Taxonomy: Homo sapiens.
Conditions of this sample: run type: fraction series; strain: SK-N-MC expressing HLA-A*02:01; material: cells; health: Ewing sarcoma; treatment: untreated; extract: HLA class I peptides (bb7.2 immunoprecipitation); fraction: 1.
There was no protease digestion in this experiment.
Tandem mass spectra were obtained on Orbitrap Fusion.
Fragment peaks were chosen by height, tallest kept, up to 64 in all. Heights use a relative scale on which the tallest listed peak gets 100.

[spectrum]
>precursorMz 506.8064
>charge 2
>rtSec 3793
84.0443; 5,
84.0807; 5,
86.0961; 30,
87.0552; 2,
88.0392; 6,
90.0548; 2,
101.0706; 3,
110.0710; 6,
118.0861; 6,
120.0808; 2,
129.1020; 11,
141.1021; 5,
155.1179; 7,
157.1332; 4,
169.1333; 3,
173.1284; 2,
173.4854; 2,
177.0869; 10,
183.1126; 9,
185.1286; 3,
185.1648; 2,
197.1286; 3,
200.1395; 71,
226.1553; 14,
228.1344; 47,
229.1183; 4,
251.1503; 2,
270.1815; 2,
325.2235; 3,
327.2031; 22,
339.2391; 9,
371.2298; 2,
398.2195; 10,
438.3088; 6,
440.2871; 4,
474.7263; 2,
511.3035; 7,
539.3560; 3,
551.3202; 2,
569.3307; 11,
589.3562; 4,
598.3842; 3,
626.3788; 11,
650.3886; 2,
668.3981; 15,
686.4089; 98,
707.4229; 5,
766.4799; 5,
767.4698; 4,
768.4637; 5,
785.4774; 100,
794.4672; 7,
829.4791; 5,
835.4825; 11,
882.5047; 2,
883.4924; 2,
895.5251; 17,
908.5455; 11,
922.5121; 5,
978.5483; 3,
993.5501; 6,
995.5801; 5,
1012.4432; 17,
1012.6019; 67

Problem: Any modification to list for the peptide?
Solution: No, none to report.

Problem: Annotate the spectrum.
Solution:
- imm. E-H2O, 84.0443
- imm. K-NH3, 84.0807
- imm. L/I, 86.0961
- a1+, 87.0552
- y1+, 118.0861
- int. VP-CO, 169.1333
- int. VP, 197.1286
- a2+, 200.1395
- int. PK, 226.1553
- b2+, 228.1344
- y2-H2O+, 229.1183
- int. VPK, 325.2235
- b3+, 327.2031
- int. PKL, 339.2391
- int. IVPK, 438.3088
- int. PKLT, 440.2871
- int. PKLTE, 569.3307
- y5+, 589.3562
- y6-H2O+, 668.3981
- y6+, 686.4089
- b7+, 766.4799
- y7-H2O+, 767.4698
- y7+, 785.4774
- b8+, 895.5251
- parent+, 1012.6019

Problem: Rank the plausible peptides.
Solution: NIVPKLTEV
Est. probability: 99%
Other candidates: none found

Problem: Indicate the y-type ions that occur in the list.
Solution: y1, y5, y6 and y7.

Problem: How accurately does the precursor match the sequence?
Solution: That is an error of +1.8 ppm, since the calculated m/z is 506.8055.